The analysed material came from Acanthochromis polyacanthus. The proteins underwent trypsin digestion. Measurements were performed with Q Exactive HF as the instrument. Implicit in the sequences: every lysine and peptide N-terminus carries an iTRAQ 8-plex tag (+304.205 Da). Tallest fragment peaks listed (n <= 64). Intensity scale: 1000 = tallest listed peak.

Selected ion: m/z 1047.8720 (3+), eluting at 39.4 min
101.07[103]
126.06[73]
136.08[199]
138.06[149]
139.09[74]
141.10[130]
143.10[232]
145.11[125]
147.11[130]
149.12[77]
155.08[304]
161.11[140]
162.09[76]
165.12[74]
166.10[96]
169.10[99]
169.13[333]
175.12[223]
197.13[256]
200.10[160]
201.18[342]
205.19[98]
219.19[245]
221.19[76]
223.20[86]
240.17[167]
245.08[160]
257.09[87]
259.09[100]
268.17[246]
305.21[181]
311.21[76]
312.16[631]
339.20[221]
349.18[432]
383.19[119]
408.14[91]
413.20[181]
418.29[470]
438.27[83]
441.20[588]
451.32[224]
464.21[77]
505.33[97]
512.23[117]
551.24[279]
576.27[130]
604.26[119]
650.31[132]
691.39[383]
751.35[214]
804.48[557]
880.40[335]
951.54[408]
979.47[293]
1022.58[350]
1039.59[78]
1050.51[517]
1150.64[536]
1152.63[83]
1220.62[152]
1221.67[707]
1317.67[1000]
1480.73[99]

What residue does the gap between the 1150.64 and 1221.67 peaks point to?
Difference 71.03, in line with alanine (A) (residue mass 71.04).

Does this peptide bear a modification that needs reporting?
Negative.

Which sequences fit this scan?
ISGELFAQAPVDEYPGIAVETVSDSSR 99%

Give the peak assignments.
y1+ 175.12, y3+ 349.18, y4+ 464.21, y5+ 551.24, y6+ 650.31, y7+ 751.35, y8+ 880.40, y9+ 979.47, y10+ 1050.51, y12+ 1220.62, y13+ 1317.67, y14+ 1480.73, b1+ 418.29, b2+ 505.33, b4+ 691.39, b5+ 804.48, b6+ 951.54, b7+ 1022.58, b8+ 1150.64, b9+ 1221.67, int AP-CO 141.10, int PG 155.08, int AP 169.10, int PV-CO 169.13, int PV 197.13, int AQ 200.10, int DE 245.08, int APV 268.17, int PVD 312.16, int PGIA 339.20, int APVD 383.19, int DEY 408.14, int PGIAV 438.27, int PVDE 441.20, int PVDEY 604.26, imm. Q 101.07, imm. Y 136.08, tag ion 305.21

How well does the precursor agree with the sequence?
That is an error of +3.9 ppm, since the calculated m/z is 1047.8680.